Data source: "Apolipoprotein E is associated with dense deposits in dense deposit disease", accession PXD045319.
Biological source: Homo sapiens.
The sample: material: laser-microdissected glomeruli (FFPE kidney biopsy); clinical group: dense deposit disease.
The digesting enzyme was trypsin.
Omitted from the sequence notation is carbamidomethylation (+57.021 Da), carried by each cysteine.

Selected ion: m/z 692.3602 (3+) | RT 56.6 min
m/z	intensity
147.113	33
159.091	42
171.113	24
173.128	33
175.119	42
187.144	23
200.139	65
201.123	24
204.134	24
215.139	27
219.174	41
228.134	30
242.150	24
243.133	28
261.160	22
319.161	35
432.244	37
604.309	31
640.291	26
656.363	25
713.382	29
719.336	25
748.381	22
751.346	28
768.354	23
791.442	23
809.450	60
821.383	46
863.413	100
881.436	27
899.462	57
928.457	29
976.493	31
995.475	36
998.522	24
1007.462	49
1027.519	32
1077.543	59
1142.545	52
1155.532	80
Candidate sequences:
- KLTDPTGWVTIDENTGSIK (prob. 0.90)
Modifications: none
Calculated mass: 2074.0582 Da
Backbone bonds with an ion: 8 of 18
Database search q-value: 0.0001
Neutral mass: 2074.059 Da
Stretches of unproven order: K1-T6, E13-I18
Peak identities: y(1) at 147.113 | W immonium at 159.091 | b(6) at 656.363 | b(7) at 713.382 | y(7) at 748.381 | y(8) at 863.413 | b(8) at 899.462 | y(9) at 976.493 | b(9) at 998.522 | y(10) at 1077.543